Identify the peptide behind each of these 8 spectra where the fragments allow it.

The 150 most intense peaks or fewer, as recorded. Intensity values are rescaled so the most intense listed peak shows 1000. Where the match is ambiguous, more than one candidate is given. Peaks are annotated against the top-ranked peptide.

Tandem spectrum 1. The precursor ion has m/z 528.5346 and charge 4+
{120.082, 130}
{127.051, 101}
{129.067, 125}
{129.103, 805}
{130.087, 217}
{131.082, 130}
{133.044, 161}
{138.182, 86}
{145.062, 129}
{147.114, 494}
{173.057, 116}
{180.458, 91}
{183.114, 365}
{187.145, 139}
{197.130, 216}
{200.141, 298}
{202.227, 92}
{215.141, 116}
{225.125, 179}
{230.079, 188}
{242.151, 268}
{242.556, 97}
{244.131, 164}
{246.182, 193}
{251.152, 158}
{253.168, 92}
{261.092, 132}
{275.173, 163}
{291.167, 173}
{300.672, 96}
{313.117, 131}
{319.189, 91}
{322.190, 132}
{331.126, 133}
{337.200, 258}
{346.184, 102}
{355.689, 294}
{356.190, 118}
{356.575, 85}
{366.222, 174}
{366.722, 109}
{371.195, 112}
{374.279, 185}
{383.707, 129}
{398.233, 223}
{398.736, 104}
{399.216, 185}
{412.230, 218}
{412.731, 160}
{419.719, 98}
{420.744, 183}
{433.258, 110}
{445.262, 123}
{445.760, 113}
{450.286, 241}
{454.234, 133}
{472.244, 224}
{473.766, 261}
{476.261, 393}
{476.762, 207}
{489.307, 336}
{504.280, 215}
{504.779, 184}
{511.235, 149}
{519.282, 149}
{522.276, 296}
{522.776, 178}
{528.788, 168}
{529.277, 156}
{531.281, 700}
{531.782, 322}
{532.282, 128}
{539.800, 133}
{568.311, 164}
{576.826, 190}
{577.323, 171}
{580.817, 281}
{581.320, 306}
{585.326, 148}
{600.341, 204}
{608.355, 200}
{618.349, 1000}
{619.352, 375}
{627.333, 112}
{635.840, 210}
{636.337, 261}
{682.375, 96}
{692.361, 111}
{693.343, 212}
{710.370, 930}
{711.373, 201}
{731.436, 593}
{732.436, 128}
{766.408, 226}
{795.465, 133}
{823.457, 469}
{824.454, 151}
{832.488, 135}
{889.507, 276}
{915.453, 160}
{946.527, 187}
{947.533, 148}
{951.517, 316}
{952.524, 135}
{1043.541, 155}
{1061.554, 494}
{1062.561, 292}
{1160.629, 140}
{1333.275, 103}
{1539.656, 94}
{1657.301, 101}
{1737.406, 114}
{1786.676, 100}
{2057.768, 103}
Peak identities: y1 +K = 147.114, y2 +V = 246.182, y3 +K = 374.279, y4 +D = 489.307, y5 +E = 618.349, y6 +I = 731.436, y6^2 = 366.222, y7 +T = 832.488, y8 +G = 889.507, y9 +G = 946.527, y9^2 = 473.766, y10 +N[+0.9840] = 1061.554, y10^2 = 531.281, y11 +V = 1160.629, y11^2 = 580.817, b2 +KA = 200.141, b3 +H = 337.200, b4 +I = 450.286, b5^2 +M = 291.167, b6 +E = 710.370, b6^2 = 355.689, b7 +I = 823.457, b7^2 = 412.230, b8 +Q = 951.517, b8^2 = 476.261, y1-H2O = 129.103, y1-NH3 = 130.087, y5-H2O = 600.341, y5-H2O^2 = 300.672, y10-H2O = 1043.541, y10-H2O^2 = 522.276, y12-H2O^2 = 635.840, y12-NH3^2 = 636.337, b2-NH3 = 183.114, b3-H2O = 319.189, b4-NH3 = 433.258, b6-H2O = 692.361, b6-NH3 = 693.343, a6 = 682.375, a7 = 795.465, int. N[+0.9840]G-CO = 145.062, int. N[+0.9840]G = 173.057, int. TI-CO = 187.145, int. TI-H2O = 197.130, int. TI = 215.141, int. N[+0.9840]GG = 230.079, int. IQ = 242.151, int. DK = 244.131, int. HI = 251.152, int. ME = 261.092, int. AHI = 322.190, int. N[+0.9840]GGT = 331.126, int. EIQ = 371.195, int. EDKV = 472.244, int. HIME = 511.235, b6^2+i = 356.190, y6^2+i = 366.722, b7^2+i = 412.731, b8^2+i = 476.762, y10-H2O^2+i = 522.776, y10^2+i = 531.782, y10^2+2i = 532.282, y11^2+i = 581.320, y5+i = 619.352, b6+i = 711.373, y6+i = 732.436, b7+i = 824.454, y9+i = 947.533, b8+i = 952.524, y10+i = 1062.561
Candidate sequences:
  KAHIMEIQVN[+0.9840]GGTIEDKVK 0.90
Precursor error: +0.0 ppm
Protein's organism: Trichoplusia ni

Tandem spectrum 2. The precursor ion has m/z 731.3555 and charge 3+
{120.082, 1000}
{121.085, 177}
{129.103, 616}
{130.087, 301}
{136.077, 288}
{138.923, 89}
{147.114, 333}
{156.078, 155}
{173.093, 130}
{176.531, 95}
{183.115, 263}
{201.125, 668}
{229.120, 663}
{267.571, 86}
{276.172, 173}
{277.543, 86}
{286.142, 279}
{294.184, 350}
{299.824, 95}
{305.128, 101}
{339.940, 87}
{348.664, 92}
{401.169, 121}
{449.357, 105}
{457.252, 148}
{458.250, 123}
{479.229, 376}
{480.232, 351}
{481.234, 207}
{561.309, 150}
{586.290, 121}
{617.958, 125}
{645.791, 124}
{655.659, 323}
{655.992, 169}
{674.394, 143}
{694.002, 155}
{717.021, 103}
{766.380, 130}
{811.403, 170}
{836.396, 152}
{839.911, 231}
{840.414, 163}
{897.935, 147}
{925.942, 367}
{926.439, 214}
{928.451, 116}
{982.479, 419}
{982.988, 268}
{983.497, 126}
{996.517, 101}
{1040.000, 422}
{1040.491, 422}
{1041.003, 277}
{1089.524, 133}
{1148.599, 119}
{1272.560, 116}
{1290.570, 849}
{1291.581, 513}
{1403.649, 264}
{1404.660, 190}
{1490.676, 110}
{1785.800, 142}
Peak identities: y1 +K = 147.114, y2 +F = 294.184, y3 +Y = 457.252, y4 +E = 586.290, y7 +LND = 928.451, y10 +PE[+21.9819]N = 1290.570, y10^2 = 645.791, y11 +L = 1403.649, y12^2 +K = 766.380, y13^2 +F = 839.911, y15^2 +GD = 925.942, y16^2 +L = 982.479, y17^2 +D = 1040.000, b2 +ID = 229.120, y1-H2O = 129.103, y1-NH3 = 130.087, y2-H2O = 276.172, y10-H2O = 1272.560, a2 = 201.125, int. DLG = 286.142, int. DLGD = 401.169, imm. F = 120.082, imm. Y = 136.077, imm. F+i = 121.085, y13^2+i = 840.414, y15^2+i = 926.439, y16^2+i = 982.988, y16^2+2i = 983.497, y10+i = 1291.581, y11+i = 1404.660
Candidate sequences:
  IDLGDFKLPENLNDEYFK with a sodium ion in place of a proton (+21.982 Da); the site is not settled 0.90
Protein's organism: Trichoplusia ni

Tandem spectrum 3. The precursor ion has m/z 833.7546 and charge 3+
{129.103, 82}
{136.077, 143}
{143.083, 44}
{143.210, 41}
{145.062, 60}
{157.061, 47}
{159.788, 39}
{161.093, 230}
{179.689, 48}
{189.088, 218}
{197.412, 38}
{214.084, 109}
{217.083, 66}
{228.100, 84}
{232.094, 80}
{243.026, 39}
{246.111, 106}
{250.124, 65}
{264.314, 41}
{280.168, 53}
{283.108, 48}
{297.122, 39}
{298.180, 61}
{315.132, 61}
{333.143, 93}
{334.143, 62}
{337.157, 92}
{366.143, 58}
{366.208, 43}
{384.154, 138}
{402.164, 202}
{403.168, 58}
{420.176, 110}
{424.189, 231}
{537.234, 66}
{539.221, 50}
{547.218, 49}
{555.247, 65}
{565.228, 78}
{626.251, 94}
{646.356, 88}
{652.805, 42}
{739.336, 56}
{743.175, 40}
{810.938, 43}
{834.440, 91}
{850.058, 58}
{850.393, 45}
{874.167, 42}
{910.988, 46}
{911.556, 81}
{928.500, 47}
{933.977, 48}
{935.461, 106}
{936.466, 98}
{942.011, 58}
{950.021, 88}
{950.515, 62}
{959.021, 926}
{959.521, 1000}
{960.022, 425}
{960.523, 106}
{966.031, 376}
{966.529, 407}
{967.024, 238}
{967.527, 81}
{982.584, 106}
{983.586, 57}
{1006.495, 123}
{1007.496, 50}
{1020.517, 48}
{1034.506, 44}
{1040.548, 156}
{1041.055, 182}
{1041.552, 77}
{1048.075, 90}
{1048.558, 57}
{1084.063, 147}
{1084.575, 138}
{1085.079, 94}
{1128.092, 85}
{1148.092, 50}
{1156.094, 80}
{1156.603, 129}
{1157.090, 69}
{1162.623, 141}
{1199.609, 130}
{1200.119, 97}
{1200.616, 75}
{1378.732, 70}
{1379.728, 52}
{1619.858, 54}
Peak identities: y2 +CK = 250.124, y3 +S = 337.157, y4 +S = 424.189, y5 +D = 539.221, y6 +S = 626.251, y7 +L = 739.336, y10 +API = 1020.517, y18^2 = 959.021, y19^2 +Y = 1040.548, y20^2 +S = 1084.063, b3 +SSG = 232.094, b4 +T = 333.143, b5 +S = 420.176, y1-H2O = 129.103, y18-H2O^2 = 950.021, b2-H2O = 157.061, b3-H2O = 214.084, b4-H2O = 315.132, b5-H2O = 402.164, b6-H2O = 565.228, b18-H2O^2 = 928.500, int. SG = 145.062, int. TS-CO = 161.093, int. TS = 189.088, int. SGT-H2O = 228.100, int. SGT = 246.111, imm. Y = 136.077, b5-H2O+i = 403.168, y18-H2O^2+i = 950.515, y18^2+i = 959.521, y18^2+2i = 960.022, y18^2+3i = 960.523, y19^2+i = 1041.055, y19^2+2i = 1041.552
Candidate sequences:
  SSGTSYPDVLKCLKAPILSDSSCK 0.90
Precursor error: +0.9 ppm
Protein's organism: Bos taurus

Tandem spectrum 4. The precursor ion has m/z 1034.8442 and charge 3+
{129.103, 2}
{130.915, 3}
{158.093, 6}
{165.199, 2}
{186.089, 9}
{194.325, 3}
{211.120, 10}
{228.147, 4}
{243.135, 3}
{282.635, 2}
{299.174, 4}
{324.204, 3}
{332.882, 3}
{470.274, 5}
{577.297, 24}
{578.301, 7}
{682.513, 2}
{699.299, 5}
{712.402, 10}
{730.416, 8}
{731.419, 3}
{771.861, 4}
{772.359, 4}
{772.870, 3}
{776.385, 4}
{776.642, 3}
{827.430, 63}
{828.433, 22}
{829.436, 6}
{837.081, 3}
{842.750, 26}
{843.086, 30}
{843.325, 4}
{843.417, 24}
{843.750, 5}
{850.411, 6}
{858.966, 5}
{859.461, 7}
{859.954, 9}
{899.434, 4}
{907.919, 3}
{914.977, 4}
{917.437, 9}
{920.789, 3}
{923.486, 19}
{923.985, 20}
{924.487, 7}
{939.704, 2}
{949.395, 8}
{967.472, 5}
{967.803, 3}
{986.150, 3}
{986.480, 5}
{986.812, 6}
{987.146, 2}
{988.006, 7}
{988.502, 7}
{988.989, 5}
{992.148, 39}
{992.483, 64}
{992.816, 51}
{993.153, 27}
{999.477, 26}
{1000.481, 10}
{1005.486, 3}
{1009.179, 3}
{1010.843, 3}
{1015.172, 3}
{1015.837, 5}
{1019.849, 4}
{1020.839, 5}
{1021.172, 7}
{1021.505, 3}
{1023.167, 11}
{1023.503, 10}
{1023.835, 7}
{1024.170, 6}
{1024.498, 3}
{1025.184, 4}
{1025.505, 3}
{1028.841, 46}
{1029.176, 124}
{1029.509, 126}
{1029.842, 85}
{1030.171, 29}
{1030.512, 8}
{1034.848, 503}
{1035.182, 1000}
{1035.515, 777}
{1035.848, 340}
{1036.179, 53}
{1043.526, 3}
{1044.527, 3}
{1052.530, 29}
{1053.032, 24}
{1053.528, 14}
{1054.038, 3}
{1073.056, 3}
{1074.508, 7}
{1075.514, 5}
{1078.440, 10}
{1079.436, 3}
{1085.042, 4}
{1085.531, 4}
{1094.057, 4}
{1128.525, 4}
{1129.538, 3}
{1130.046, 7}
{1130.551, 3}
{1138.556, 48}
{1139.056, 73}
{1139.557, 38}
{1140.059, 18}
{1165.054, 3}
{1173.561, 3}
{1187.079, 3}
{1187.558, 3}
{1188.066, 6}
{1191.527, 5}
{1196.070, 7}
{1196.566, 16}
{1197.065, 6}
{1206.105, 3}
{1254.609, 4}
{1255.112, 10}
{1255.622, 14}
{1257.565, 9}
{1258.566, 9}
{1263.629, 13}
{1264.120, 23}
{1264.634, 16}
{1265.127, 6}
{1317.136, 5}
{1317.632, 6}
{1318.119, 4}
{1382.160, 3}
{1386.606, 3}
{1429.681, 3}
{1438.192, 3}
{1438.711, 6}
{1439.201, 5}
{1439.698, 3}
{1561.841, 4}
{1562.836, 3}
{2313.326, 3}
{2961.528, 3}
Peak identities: y7 = 577.297, y10 +PQD = 917.437, y17^2 = 858.966, y18^2 +E = 923.486, y19^2 +E = 988.006, y20^2 +E = 1052.530, y22^2 +GD = 1138.556, y23^2 +N[+0.9840] = 1196.070, y25^2 +LE = 1317.136, y27^2 +IE = 1438.192, b2 +AR = 228.147, b4 +IE = 470.274, b6 +LE = 712.402, b7 +N[+0.9840] = 827.430, b9 +GD = 999.477, b10 +E = 1128.525, b11 +E = 1257.565, b12 +E = 1386.606, b13^2 +R = 771.861, b21^2 = 1206.105, b22^2 +D = 1263.629, y1-H2O = 129.103, y10-H2O = 899.434, y18-NH3^2 = 914.977, y20-H2O^2 = 1043.526, y22-NH3^2 = 1130.046, y23-NH3^2 = 1187.558, y27-NH3^2 = 1429.681, b2-NH3 = 211.120, b3-NH3 = 324.204, b16-NH3^2 = 907.919, b19-NH3^2 = 1085.042, b22-H2O^2 = 1254.609, b22-NH3^2 = 1255.112, parent-H2O^3 = 1028.841, parent-NH3^3 = 1029.176, parent^3 = 1034.848, int. IE = 243.135, y7+i = 578.301, b13^2+i = 772.359, b7+i = 828.433, b7+2i = 829.436, y17^2+i = 859.461, y18^2+i = 923.985, y18^2+2i = 924.487, y19^2+i = 988.502, b9+i = 1000.481, parent-NH3^3+i = 1029.509, parent-NH3^3+2i = 1029.842, parent-NH3^3+3i = 1030.171, parent^3+i = 1035.182, parent^3+2i = 1035.515, parent^3+3i = 1035.848, y20^2+i = 1053.032, y20^2+2i = 1053.528, y20^2+3i = 1054.038, b10+i = 1129.538, y22-NH3^2+i = 1130.551, y22^2+i = 1139.056, y22^2+2i = 1139.557, y22^2+3i = 1140.059, y23-NH3^2+i = 1188.066, y23^2+i = 1196.566, y23^2+2i = 1197.065, b22-NH3^2+i = 1255.622, b11+i = 1258.566, b22^2+i = 1264.120, y25^2+i = 1317.632
Candidate sequences:
  ARIELEN[+0.9840]GDEEERFAAVVRPQDGASSAGK 0.90
Precursor error: +3.0 ppm
Protein's organism: Trichoplusia ni

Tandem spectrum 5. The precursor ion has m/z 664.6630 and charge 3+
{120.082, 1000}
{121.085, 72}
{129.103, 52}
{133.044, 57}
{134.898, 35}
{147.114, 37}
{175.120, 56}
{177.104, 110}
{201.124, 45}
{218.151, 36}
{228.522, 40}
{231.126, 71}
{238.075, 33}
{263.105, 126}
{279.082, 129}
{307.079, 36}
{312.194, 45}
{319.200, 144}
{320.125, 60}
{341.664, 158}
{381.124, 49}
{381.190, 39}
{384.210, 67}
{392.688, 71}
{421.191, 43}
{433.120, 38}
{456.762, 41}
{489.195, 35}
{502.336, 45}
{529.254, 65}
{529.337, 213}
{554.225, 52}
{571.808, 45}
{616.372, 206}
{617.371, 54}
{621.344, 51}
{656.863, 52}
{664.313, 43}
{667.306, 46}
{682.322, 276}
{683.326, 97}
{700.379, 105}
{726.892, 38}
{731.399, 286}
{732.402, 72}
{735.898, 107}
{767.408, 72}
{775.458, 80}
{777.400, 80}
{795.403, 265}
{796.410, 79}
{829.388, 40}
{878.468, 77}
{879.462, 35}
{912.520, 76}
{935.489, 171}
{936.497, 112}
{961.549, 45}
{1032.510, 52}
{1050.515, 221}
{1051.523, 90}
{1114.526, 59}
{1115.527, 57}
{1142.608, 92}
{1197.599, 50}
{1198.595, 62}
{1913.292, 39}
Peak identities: y1 +K = 147.114, y2 +A = 218.151, y3 +T = 319.200, y5 +PL = 529.337, y6 +S = 616.372, y7 +D = 731.399, y8 +F = 878.468, y9 +G = 935.489, y10 +D = 1050.515, b3 +KHN[+0.9840] = 381.190, b6 +SVD = 682.322, b6^2 = 341.664, b7 +I = 795.403, b9^2 +FD = 529.254, b10 +G = 1114.526, y1-H2O = 129.103, y2-NH3 = 201.124, y10-H2O = 1032.510, b7-H2O = 777.400, a7 = 767.408, int. FD = 263.105, int. PLT = 312.194, int. FDG = 320.125, imm. F = 120.082, imm. F+i = 121.085, y6+i = 617.371, b6+i = 683.326, y7+i = 732.402, b7+i = 796.410, y9+i = 936.497, y10+i = 1051.523, b10+i = 1115.527
Candidate sequences:
  KHN[+0.9840]SVDIFDGFDSPLTAK 0.95
Precursor error: +1.8 ppm
Protein's organism: Trichoplusia ni

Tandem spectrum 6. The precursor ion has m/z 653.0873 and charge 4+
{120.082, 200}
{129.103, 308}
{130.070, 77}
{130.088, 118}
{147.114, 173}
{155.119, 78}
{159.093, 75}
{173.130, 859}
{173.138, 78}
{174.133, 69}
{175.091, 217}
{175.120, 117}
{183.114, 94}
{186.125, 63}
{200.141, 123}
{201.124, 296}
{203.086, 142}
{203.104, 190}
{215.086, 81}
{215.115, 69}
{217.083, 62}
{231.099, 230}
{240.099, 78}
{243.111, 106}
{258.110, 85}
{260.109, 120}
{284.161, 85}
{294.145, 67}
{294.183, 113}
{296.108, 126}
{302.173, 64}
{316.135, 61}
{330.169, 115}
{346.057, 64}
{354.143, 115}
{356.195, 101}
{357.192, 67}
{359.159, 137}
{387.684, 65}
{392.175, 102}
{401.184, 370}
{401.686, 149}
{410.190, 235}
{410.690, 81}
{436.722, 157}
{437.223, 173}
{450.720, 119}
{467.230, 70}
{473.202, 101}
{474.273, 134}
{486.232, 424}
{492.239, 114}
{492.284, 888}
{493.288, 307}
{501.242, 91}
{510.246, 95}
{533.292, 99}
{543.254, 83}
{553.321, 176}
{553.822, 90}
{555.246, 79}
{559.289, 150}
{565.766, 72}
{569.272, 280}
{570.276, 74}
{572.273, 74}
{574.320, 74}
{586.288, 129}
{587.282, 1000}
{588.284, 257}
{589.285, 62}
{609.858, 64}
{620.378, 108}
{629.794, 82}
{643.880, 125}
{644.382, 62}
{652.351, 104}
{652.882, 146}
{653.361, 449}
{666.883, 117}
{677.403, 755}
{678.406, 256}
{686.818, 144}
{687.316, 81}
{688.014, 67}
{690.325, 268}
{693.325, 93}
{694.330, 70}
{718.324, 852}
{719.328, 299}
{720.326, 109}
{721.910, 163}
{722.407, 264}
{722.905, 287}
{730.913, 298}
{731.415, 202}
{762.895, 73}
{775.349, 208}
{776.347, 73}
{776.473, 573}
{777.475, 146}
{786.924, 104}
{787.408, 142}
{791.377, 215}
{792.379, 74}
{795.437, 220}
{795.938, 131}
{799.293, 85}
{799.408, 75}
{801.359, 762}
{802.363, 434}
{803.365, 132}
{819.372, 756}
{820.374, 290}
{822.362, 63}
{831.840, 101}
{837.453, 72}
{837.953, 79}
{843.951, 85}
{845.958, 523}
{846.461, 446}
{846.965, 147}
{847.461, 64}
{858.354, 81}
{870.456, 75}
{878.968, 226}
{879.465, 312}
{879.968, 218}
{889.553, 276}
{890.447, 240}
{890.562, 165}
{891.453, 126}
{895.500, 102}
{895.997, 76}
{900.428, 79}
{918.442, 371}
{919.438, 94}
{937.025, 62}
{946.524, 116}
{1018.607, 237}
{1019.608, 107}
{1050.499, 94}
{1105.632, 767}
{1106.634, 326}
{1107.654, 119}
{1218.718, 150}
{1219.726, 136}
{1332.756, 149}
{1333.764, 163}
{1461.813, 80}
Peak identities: y1 +K = 147.114, y2 +F = 294.183, y4 +PT = 492.284, y5 +K = 620.378, y6 +G = 677.403, y7 +V = 776.473, y8 +L = 889.553, y9 +E = 1018.607, y10 +S = 1105.632, y10^2 = 553.321, y11 +L = 1218.718, y11^2 = 609.858, y12 +N = 1332.756, y12^2 = 666.883, y13^2 +Q = 730.913, y14^2 +E = 795.437, y15^2 +T = 845.958, y16^2 +V = 895.500, b3 +REA = 357.192, b4 +E = 486.232, b5 +T = 587.282, b5^2 = 294.145, b6 +M = 718.324, b7 +T = 819.372, b7^2 = 410.190, b8 +V = 918.442, b9^2 +T = 510.246, y1-H2O = 129.103, y1-NH3 = 130.088, y4-H2O = 474.273, y13-H2O^2 = 721.910, y13-NH3^2 = 722.407, y14-NH3^2 = 786.924, y15-NH3^2 = 837.453, b5-H2O = 569.272, b7-H2O = 801.359, b7-H2O^2 = 401.184, b8-H2O = 900.428, b8-H2O^2 = 450.720, b9-H2O^2 = 501.242, b10-H2O^2 = 565.766, b11-H2O^2 = 629.794, b12-H2O^2 = 686.818, a5 = 559.289, a6 = 690.325, a7 = 791.377, a8 = 890.447, int. TV-CO = 173.130, int. TV-H2O = 183.114, int. GK = 186.125, int. TV = 201.124, int. ET-CO = 203.104, int. QN-CO = 215.115, int. SE = 217.083, int. ET = 231.099, int. EQ-H2O = 240.099, int. QN = 243.111, int. EQ = 258.110, int. TVT-H2O = 284.161, int. TVT = 302.173, int. VTE = 330.169, int. QNL = 356.195, int. TEQ = 359.159, int. TEQN = 473.202, imm. F = 120.082, int. TV-CO+i = 174.133, b7-H2O^2+i = 401.686, b7^2+i = 410.690, y4+i = 493.288, y10^2+i = 553.822, b5-H2O+i = 570.276, b5+i = 588.284, b5+2i = 589.285, y6+i = 678.406, b12-H2O^2+i = 687.316, b6+i = 719.328, b6+2i = 720.326, y13-NH3^2+i = 722.905, y13^2+i = 731.415, y7+i = 777.475, a7+i = 792.379, y14^2+i = 795.938, b7-H2O+i = 802.363, b7-H2O+2i = 803.365, b7+i = 820.374, y15-NH3^2+i = 837.953, y15^2+i = 846.461, y15^2+2i = 846.965, y15^2+3i = 847.461, y8+i = 890.562, a8+i = 891.453, y16^2+i = 895.997, b8+i = 919.438, y9+i = 1019.608, y10+i = 1106.634, y11+i = 1219.726, y12+i = 1333.764
Candidate sequences:
  REAETMTVTEQNLSELVGKPTFK via the M+1 peak 0.99
Protein's organism: Trichoplusia ni

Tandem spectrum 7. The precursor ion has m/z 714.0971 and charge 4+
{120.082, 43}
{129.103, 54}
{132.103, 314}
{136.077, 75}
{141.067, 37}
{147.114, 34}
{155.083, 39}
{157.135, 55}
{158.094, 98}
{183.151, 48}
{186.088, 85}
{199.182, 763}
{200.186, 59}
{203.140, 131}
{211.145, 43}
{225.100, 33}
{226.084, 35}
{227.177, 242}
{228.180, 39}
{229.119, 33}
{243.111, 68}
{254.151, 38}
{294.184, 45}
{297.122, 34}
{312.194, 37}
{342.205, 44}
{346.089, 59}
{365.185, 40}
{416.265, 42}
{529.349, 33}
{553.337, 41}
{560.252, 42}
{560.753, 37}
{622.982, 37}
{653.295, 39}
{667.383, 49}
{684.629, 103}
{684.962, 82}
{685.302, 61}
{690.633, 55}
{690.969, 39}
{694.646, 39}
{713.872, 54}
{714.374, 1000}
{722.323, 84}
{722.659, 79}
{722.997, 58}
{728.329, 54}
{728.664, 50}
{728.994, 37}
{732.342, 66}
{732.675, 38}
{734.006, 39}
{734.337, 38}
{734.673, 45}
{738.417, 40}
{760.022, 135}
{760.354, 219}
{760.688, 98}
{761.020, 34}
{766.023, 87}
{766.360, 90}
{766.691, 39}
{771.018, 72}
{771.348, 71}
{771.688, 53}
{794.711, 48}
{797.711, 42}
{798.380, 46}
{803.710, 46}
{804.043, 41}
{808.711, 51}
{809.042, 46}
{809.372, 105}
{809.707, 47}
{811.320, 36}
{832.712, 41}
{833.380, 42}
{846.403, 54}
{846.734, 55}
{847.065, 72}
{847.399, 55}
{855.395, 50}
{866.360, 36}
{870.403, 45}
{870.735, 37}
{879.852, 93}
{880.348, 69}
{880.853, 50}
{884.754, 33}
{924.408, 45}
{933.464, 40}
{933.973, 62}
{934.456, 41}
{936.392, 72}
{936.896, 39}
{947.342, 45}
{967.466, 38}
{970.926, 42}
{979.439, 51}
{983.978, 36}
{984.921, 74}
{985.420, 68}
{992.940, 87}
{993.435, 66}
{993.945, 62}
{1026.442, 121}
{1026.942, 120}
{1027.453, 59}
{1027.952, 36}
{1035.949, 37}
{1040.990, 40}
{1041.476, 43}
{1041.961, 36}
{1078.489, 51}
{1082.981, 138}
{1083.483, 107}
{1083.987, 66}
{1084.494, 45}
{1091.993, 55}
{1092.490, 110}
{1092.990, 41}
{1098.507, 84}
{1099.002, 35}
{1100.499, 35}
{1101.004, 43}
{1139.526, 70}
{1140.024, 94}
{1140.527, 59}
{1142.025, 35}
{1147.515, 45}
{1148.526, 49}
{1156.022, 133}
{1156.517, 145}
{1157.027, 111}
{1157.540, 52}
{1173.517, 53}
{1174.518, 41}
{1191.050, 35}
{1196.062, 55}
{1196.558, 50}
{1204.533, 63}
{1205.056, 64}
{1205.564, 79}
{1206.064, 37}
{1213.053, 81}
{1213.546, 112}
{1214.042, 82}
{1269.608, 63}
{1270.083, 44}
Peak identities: y1 +I = 132.103, y2 +A = 203.140, b2 +IL = 227.177, b3 +D = 342.205, b10 = 1173.517, b17^2 = 924.408, b18^2 +H = 992.940, b19^2 +P = 1041.476, b19^3 = 694.646, b20^3 +L = 732.342, b21^2 +T = 1148.526, b21^3 = 766.023, b22^3 +L = 803.710, b23^3 +Q = 846.403, b21-H2O^2 = 1139.526, b22-H2O^2 = 1196.062, a2 = 199.182, int. PLT-H2O = 294.184, int. PLT = 312.194, int. DDD = 346.089, int. PLTLQ = 553.337, int. PLTLQN = 667.383, imm. F = 120.082, a2+i = 200.186, b2+i = 228.180, b20^3+i = 732.675, b21^3+i = 766.360, b21^3+2i = 766.691, b22^3+i = 804.043, b23^3+i = 846.734, b23^3+2i = 847.065, b23^3+3i = 847.399, b18^2+i = 993.435, b18^2+2i = 993.945, b21-H2O^2+i = 1140.024, b21-H2O^2+2i = 1140.527, b10+i = 1174.518, b22-H2O^2+i = 1196.558
Candidate sequences:
  ILDDDFTTHN[+0.9840]GHGATHNHPLTLQNAI 0.65
  ILDDDFTTHNGHGATHN[+0.9840]HPLTLQNAI 0.05

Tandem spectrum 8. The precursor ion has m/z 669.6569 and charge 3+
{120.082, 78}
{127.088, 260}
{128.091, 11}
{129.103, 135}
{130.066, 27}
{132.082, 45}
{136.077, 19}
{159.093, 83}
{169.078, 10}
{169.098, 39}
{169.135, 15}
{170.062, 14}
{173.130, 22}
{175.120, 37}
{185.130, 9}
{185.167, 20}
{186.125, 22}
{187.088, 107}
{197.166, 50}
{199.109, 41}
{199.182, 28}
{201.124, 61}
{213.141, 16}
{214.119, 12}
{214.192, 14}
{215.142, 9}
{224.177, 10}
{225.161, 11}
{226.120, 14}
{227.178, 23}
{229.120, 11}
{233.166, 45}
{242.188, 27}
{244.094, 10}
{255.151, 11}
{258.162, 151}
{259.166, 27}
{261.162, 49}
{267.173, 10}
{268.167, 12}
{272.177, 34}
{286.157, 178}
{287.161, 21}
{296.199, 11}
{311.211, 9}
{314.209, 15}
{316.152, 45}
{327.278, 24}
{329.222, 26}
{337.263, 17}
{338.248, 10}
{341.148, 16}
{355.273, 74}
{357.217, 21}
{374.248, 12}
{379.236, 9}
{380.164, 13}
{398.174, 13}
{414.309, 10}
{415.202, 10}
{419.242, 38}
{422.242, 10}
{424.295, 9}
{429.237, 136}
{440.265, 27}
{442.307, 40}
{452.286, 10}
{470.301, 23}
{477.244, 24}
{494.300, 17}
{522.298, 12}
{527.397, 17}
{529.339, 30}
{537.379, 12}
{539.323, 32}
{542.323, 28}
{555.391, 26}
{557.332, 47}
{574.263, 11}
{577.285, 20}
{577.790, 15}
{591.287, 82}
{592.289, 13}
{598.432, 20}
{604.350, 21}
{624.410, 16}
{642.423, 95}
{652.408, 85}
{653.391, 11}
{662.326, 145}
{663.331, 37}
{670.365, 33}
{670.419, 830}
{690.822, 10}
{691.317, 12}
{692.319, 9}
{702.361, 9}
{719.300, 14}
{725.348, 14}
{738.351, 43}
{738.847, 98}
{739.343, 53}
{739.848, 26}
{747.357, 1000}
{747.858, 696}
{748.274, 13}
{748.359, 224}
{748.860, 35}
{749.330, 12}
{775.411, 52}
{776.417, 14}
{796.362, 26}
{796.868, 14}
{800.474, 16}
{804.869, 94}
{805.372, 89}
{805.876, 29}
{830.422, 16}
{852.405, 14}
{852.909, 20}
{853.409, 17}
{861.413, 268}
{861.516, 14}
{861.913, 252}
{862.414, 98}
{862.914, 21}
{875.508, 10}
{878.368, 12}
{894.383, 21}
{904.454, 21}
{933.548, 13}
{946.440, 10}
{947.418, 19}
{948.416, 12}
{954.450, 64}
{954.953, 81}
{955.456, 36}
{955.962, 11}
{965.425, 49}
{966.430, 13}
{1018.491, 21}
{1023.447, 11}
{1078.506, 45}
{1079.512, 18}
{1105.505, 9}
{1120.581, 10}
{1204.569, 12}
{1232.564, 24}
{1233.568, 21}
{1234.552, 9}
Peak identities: y1 +R = 175.120, y4 +TNS = 477.244, y5 +N = 591.287, y6 +A = 662.326, y7 +I = 775.411, y8 +E = 904.454, y9 +N = 1018.491, y13^2 = 747.357, y14^2 +D = 804.869, y15^2 +L = 861.413, y16^2 +W = 954.450, b2 +VW = 286.157, b10 = 1232.564, y5-NH3 = 574.263, y13-H2O^2 = 738.351, y13-NH3^2 = 738.847, y14-NH3^2 = 796.362, y15-H2O^2 = 852.405, a2 = 258.162, a10 = 1204.569, int. IA = 185.130, int. LD-CO = 201.124, int. LD = 229.120, int. NE = 244.094, int. WLD = 415.202, int. PNE[+21.9819]INE = 719.300, imm. W = 159.093, a2+i = 259.166, b2+i = 287.161, y5+i = 592.289, y6+i = 663.331, y13-NH3^2+i = 739.343, y13-NH3^2+2i = 739.848, y13^2+i = 747.858, y13^2+2i = 748.359, y13^2+3i = 748.860, y7+i = 776.417, y14-NH3^2+i = 796.868, y14^2+i = 805.372, y14^2+2i = 805.876, y15-H2O^2+i = 852.909, y15-H2O^2+2i = 853.409, y15^2+i = 861.913, y15^2+2i = 862.414, y15^2+3i = 862.914, y16^2+i = 954.953, y16^2+2i = 955.456, y16^2+3i = 955.962, b10+i = 1233.568
Candidate sequences:
  VWLDPNEINEIANTNSR + a sodium ion in place of a proton (+21.982 Da) (site open) 0.90
Protein's organism: Trichoplusia ni

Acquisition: Organism of origin: Trichoplusia ni. Peptides were generated by digestion with trypsin. Instrument and fragmentation method: Orbitrap Exploris 480, HCD.